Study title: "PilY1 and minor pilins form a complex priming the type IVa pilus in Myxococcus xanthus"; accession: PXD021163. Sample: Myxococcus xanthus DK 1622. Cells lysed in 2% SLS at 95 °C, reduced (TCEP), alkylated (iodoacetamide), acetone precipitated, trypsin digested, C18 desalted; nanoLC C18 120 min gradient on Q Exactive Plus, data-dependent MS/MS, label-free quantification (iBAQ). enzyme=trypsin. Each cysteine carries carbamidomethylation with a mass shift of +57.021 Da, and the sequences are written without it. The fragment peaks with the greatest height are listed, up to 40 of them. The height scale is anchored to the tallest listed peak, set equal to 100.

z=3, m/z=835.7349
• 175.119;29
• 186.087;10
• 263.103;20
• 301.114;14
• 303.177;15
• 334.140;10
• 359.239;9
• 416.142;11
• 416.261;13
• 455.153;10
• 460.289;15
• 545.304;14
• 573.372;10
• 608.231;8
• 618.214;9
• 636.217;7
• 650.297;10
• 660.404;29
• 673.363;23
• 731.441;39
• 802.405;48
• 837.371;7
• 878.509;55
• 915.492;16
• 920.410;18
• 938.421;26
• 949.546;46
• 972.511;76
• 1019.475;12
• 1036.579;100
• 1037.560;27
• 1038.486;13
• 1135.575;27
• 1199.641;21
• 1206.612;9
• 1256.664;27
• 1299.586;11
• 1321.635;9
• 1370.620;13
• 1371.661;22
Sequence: VALHEGDDTVFDAYGIEQELQR
Chance of being right: 0.99
Lower-ranked matches: none in contention
PTMs: none
Elemental formula: C109H165N29O39
Calculated monoisotopic mass: 2504.1819 Da
Share of listed intensity explained: 46%
Bond coverage: 13 of 21
Source protein: Ribonuclease, Rne/Rng family (MXAN_5640, Q1D0P4)
Residues: 523-544
Taxon: Myxococcus xanthus
Order not fixed by the main ion series: V1-D8, V10-F11
Assigned peaks: 175.119 (y1) | 263.103 (FD internal) | 303.177 (y2) | 334.140 (FDA internal) | 416.261 (y3) | 545.304 (y4) | 650.297 (b12++) | 673.363 (y5) | 802.405 (y6) | 837.371 (b8) | 915.492 (y7) | 920.410 (b9-H2O) | 938.421 (b9) | 972.511 (y8) | 1019.475 (b10-H2O) | 1135.575 (y9) | 1206.612 (y10) | 1299.586 (b12) | 1321.635 (y11) | 1370.620 (b13)
Likely interfering peptide: GGADDGYSAFASLTAIR [z=2] - 186.087 (b3) | 301.114 (b4) | 359.239 (y3) | 416.142 (b5) | 460.289 (y4) | 573.372 (y5) | 660.404 (y6) | 731.441 (y7) | 878.509 (y8) | 949.546 (y9) | 1036.579 (y10) | 1199.641 (y11) | 1256.664 (y12)